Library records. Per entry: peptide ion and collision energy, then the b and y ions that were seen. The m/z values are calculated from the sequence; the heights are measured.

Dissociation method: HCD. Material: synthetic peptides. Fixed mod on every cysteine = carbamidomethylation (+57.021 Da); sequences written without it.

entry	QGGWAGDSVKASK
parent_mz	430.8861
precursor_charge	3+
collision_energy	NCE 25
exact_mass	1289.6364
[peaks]
147.113	4 <y1>
186.087	2 <b2>
217.142	1 <y4²⁺>
234.145	2 <y2>
243.109	1 <b3>
266.676	1 <y5²⁺>
305.182	4 <y3>
310.192	14 <y6²⁺>
367.706	7 <y7²⁺>
396.217	63 <y8²⁺>
429.188	1 <b4>
431.735	100 <y9²⁺>
433.277	8 <y4>
500.225	1 <b5>
524.775	5 <y10²⁺>
529.257	1 <b11²⁺>
532.345	4 <y5>
553.285	7 <y11²⁺>
557.247	1 <b6>
572.773	4 <b12²⁺>
581.796	8 <y12²⁺>
619.377	7 <y6>
672.274	1 <b7>
734.404	4 <y7>
759.306	1 <b8>
791.426	7 <y8>
862.463	4 <y9>
$$$$

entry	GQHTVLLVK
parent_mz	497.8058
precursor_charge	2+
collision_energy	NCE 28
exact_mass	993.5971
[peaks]
147.113	44 <y1>
186.087	20 <b2>
246.181	24 <y2>
262.135	1 <b5²⁺>
318.677	1 <b6²⁺>
323.146	16 <b3>
359.265	8 <y3>
375.219	3 <b7²⁺>
405.266	100 <y7²⁺>
424.194	8 <b4>
424.753	1 <b8²⁺>
469.295	1 <y8²⁺>
472.349	8 <y4>
523.262	8 <b5>
571.418	10 <y5>
636.346	17 <b6>
672.465	27 <y6>
749.430	21 <b7>
809.524	27 <y7>
848.499	7 <b8>
$$$$

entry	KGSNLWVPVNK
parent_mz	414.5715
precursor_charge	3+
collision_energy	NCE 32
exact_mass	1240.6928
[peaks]
147.113	15 <y1>
186.124	2 <b2>
229.142	22 <y4²⁺>
261.156	69 <y2>
273.156	2 <b3>
278.676	1 <y5²⁺>
343.685	4 <b6²⁺>
360.224	17 <y3>
387.199	15 <b4>
428.258	2 <y7²⁺>
457.277	100 <y4>
500.283	52 <b5>
556.345	20 <y5>
686.362	24 <b6>
742.425	2 <y6>
$$$$

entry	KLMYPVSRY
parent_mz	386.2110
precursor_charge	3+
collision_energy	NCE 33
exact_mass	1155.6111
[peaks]
182.081	6 <y1>
242.186	5 <b2>
311.171	9 <y5²⁺>
338.182	5 <y2>
373.227	19 <b3>
425.214	100 <y3>
488.276	1 <b8²⁺>
524.283	58 <y4>
536.290	49 <b4>
621.336	37 <y5>
633.343	3 <b5>
732.411	1 <b6>
784.399	1 <y6>
$$$$

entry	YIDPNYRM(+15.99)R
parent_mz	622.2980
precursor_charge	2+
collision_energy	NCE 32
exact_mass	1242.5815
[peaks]
175.119	6 <y1>
277.155	4 <b2>
322.154	1 <y2>
392.182	5 <b3>
426.711	100 <y6²⁺>
484.224	1 <y7²⁺>
603.277	1 <b5>
766.341	1 <b6>
852.414	2 <y6>
922.442	1 <b7>
967.441	1 <y7>
$$$$

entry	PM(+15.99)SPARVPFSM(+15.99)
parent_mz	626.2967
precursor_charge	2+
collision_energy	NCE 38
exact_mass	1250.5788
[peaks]
166.053	53 <y1>
245.095	100 <b2>
253.085	56 <y2>
328.663	9 <b6²⁺>
332.127	25 <b3>
378.197	10 <b7²⁺>
400.154	6 <y3>
426.723	8 <b8²⁺>
460.737	8 <y8²⁺>
497.206	26 <y4>
500.258	5 <b9²⁺>
543.774	3 <b10²⁺>
596.275	4 <y5>
656.318	14 <b6>
752.376	3 <y6>
823.413	6 <y7>
920.466	49 <y8>
999.508	13 <b9>
1007.498	49 <y9>
1086.540	4 <b10>
1154.533	7 <y10>
$$$$

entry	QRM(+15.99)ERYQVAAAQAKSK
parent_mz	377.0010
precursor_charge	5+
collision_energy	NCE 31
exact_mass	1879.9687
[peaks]
147.113	26 <y1>
217.142	2 <y4²⁺>
234.145	34 <y2>
235.141	3 <y7³⁺>
281.171	10 <y5²⁺>
285.167	3 <b2>
294.141	2 <b6³⁺>
316.690	41 <y6²⁺>
336.828	3 <b7³⁺>
352.208	43 <y7²⁺>
359.177	17 <b5²⁺>
362.240	18 <y3>
387.727	26 <y8²⁺>
432.202	21 <b3>
433.277	57 <y4>
440.708	57 <b6²⁺>
504.738	100 <b7²⁺>
554.272	11 <b8²⁺>
561.336	34 <y5>
589.790	5 <b9²⁺>
632.373	44 <y6>
703.410	12 <y7>
774.447	3 <y8>
$$$$